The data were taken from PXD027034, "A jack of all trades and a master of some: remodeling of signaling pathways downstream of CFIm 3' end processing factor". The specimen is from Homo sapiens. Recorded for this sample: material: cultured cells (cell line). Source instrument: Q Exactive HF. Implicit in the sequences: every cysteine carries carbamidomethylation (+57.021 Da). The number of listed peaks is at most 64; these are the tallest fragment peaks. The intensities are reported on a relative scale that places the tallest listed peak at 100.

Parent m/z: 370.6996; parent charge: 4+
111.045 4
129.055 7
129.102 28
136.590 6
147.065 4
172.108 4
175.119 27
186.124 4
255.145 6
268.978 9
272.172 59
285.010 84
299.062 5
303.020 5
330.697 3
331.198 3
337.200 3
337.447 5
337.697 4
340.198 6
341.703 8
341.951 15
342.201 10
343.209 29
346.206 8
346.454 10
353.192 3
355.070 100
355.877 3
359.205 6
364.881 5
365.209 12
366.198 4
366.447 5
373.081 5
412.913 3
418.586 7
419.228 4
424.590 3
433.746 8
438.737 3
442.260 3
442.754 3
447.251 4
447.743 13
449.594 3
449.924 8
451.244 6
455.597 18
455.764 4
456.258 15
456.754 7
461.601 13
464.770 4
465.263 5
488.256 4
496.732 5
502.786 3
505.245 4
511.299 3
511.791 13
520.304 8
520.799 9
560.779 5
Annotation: no ion series assigned
Putative peptide: none found